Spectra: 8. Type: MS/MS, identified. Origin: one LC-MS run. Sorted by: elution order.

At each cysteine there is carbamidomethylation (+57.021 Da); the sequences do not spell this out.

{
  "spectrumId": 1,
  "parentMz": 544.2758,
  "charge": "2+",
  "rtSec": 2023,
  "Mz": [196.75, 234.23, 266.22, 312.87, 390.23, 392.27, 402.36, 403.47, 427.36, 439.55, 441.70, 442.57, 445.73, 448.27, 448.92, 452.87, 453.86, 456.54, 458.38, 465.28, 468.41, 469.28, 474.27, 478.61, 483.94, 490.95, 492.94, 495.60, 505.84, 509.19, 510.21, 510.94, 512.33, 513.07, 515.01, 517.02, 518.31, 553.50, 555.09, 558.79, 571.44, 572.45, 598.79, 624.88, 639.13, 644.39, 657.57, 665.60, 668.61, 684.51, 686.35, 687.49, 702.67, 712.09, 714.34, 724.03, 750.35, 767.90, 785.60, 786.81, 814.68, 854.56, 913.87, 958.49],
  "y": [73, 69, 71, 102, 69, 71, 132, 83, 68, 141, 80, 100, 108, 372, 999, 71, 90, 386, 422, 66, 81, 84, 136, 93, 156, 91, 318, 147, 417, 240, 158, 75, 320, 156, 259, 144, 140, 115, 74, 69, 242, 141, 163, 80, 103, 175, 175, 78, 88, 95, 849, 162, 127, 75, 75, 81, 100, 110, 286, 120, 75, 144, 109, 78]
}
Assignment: SSQVDLSHSK (0.99)
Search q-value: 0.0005
Peak assignments: 234.23: y2, 458.38: y4, 571.44: y5, 686.35: y6, 785.60: y7, 402.36: b4, 854.56: b8, 687.49: y6 isotope

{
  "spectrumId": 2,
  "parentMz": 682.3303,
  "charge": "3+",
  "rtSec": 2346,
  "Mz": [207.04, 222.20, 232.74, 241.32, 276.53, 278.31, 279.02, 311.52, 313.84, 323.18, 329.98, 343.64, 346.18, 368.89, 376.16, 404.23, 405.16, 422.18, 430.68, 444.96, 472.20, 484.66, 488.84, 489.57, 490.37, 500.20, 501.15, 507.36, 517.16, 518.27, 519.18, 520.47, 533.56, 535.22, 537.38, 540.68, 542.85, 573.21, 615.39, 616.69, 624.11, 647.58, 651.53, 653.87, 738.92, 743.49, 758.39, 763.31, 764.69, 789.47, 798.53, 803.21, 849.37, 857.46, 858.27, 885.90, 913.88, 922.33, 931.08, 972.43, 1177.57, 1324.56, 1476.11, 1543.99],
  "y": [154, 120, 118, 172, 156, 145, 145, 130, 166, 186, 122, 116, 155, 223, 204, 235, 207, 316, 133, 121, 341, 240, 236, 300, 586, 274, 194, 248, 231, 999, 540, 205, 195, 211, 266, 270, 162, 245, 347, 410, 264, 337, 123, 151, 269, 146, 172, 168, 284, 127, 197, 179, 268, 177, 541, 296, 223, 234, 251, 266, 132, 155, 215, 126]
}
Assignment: ALEQKDEASEQDKAPEEK (0.99)
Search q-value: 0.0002
Peak assignments: 573.21: y5, 537.38: y9++, 616.69: y11++, 931.08: y16++, 972.43: b9, 615.39: b11++, 885.90: b16++, 763.31: b14-H2O++, 857.46: y15-H2O++ or a8

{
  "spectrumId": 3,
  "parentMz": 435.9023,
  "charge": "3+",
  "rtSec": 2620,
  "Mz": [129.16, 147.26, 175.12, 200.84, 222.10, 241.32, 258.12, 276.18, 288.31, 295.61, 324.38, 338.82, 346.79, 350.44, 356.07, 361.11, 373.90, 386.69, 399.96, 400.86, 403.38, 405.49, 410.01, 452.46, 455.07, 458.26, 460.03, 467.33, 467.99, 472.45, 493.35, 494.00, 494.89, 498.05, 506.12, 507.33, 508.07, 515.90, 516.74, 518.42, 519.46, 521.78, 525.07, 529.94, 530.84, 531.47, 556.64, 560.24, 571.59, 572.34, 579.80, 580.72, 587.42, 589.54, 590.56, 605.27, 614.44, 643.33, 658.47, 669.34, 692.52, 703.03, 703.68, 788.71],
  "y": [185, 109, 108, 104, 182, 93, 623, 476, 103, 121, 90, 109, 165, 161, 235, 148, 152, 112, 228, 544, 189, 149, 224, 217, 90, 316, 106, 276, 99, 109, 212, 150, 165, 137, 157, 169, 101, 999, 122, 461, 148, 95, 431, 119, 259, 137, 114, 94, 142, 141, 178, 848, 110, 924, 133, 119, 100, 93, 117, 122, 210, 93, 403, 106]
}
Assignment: KEDVTSKLEEK (0.99)
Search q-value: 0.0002
Peak assignments: 147.26: y1, 276.18: y2, 518.42: y4, 467.33: y8++, 525.07: y9++, 589.54: y10++, 258.12: b2, 515.90: b9++, 580.72: b10++, 519.46: y4 isotope

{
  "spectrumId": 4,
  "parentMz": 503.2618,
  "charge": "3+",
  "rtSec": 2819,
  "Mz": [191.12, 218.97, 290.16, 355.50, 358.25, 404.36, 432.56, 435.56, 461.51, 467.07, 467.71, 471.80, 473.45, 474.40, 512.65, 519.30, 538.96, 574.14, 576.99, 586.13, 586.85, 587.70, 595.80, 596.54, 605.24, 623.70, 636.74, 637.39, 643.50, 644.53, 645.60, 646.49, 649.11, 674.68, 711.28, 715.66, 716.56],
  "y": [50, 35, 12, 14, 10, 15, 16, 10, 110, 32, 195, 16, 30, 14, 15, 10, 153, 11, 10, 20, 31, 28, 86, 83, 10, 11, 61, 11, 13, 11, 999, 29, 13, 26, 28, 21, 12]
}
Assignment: SMVNPHIQKDNPK (0.99)
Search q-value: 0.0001
Peak assignments: 473.45: y4, 538.96: y9++, 595.80: y10++, 645.60: y11++, 711.28: y12++, 636.74: y11-H2O++, 191.12: a2

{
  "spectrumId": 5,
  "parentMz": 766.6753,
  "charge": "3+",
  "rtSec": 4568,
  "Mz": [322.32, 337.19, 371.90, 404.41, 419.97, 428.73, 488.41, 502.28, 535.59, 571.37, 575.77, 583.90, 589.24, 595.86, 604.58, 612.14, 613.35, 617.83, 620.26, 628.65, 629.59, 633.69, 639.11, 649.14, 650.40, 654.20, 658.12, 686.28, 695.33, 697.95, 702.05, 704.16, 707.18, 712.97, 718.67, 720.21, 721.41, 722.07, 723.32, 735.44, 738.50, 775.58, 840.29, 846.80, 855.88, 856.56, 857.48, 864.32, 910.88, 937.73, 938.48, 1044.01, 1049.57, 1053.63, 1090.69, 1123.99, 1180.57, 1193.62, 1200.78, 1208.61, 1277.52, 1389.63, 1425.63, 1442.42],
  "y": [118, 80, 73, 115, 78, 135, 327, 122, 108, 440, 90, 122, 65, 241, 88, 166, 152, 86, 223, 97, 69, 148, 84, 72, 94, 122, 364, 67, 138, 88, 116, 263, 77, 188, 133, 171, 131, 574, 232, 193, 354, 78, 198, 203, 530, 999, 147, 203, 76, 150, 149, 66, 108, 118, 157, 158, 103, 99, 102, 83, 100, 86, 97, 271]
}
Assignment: EKDSESSNDDTSFPSTPEAVR (0.90)
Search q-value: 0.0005
Peak assignments: 571.37: y5, 856.56: y8, 502.28: y9++, 1090.69: y10, 654.20: y12++, 855.88: y16++, 589.24: b5, 1208.61: b11, 1442.42: b13, 722.07: b13++, 864.32: b16++, 910.88: y17-H2O++, 1277.52: b12-H2O, 712.97: b13-H2O++, 1053.63: b20-H2O++, 857.48: y8 isotope

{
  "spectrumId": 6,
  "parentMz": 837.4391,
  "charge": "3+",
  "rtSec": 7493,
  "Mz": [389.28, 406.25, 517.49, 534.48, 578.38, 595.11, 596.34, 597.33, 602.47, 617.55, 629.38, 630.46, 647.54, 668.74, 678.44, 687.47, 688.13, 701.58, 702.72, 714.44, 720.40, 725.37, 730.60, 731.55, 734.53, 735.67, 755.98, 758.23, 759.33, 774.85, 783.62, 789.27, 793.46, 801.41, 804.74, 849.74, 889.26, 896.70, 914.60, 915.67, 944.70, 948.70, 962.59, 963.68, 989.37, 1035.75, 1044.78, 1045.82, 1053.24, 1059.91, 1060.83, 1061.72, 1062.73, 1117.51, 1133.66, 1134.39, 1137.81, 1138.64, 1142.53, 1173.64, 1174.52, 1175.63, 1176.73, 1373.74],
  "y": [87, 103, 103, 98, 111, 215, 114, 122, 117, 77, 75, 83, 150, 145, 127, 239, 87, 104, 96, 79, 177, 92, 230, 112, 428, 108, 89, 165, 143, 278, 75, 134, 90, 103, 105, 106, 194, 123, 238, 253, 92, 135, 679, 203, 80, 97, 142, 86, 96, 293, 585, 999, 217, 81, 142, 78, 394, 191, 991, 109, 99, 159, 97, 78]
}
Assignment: VKPVFEEPPNPTNVEVSLQQMK (0.99)
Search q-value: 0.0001
Peak assignments: 406.25: y3, 534.48: y4, 647.54: y5, 734.53: y6, 962.59: y8, 1061.72: y9, 1175.63: y10, 1373.74: y12, 687.47: y12++, 1142.53: y20++, 1137.81: b10, 668.74: b12++, 889.26: b16++, 989.37: b18++, 1053.24: b19++, 1117.51: b20++, 389.28: y3-NH3, 629.38: y5-H2O, 735.67: y6 isotope, 963.68: y8 isotope, 1062.73: y9 isotope, 1138.64: b10 isotope, 1176.73: y10 isotope

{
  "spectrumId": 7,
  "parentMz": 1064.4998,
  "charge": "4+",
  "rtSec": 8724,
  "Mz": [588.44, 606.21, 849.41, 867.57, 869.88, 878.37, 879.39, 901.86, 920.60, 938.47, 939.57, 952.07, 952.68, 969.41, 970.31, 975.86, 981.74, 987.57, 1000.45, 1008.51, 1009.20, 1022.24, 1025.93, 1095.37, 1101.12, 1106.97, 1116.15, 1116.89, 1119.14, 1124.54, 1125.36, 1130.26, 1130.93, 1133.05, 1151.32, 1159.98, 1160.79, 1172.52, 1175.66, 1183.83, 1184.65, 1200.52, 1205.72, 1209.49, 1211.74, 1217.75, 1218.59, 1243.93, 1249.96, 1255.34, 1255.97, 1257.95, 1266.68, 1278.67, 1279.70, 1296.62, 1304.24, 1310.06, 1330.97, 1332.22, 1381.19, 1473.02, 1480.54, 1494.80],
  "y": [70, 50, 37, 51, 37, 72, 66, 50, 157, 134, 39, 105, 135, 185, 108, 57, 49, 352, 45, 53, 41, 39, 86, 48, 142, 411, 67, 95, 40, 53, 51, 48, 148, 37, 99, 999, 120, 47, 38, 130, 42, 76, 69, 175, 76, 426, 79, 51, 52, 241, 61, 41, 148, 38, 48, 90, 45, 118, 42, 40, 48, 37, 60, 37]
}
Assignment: GGSGAYITCAPFNPTTENVSTNIFPLLEDHTSENKTDEK (0.90)
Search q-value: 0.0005
Peak assignments: 952.07: y16++, 1116.15: y19++, 1159.98: y20++, 1209.49: y21++, 987.57: y26+++, 1183.83: y31+++, 606.21: b7, 938.47: b10, 1296.62: b13, 1494.80: b15, 969.41: b19++, 849.41: b9-H2O, 1106.97: y29+++ or y19-H2O++, 1255.34: b35+++ or y33+++, 939.57: b10 isotope

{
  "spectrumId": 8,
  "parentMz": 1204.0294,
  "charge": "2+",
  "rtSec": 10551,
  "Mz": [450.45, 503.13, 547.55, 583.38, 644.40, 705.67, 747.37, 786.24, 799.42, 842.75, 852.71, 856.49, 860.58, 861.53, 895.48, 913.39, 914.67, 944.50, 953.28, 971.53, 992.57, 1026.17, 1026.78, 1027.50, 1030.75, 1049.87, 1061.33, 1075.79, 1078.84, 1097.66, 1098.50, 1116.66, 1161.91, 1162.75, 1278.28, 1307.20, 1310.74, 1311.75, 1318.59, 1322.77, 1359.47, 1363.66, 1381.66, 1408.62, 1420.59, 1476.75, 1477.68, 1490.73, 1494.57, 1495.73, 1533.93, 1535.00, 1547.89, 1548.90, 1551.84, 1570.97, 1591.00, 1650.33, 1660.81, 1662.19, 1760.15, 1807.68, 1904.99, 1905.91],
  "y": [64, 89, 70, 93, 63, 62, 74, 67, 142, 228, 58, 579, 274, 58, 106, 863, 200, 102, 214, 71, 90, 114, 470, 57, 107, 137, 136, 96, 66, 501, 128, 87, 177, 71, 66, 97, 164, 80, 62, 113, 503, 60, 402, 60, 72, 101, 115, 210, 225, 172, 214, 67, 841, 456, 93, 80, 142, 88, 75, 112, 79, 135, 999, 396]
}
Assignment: TGQTDPFLGMMMALGGGMDFDSK (0.99)
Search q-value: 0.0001
Peak assignments: 799.42: y7, 856.49: y8, 913.39: y9, 1026.78: y10, 1097.66: y11, 1359.47: y13, 1490.73: y14, 1547.89: y15, 1660.81: y16, 1807.68: y17, 1904.99: y18, 953.28: y18++, 1061.33: y20++, 503.13: b5, 747.37: b7, 860.58: b8, 1310.74: b12, 1381.66: b13, 1494.57: b14, 1551.84: b15, 583.38: b6-NH3, 1030.75: b10-H2O, 1363.66: b13-H2O, 1476.75: b14-H2O, 1477.68: b14-NH3, 1533.93: b15-H2O, 1591.00: b16-H2O, 895.48: y9-H2O or y17-H2O++, 861.53: b8 isotope, 1098.50: y11 isotope, 1311.75: b12 isotope, 1495.73: b14 isotope, 1535.00: b15-H2O isotope, 1548.90: y15 isotope, 1905.91: y18 isotope

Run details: Species of origin: Bos taurus. The sample: material: brain cortex; health: healthy; treatment: aged (16-24 years). Protease: trypsin. Fragmentation by CID; spectra measured on LTQ Orbitrap. Low-resolution MS/MS; allow 0.5 m/z on fragment masses.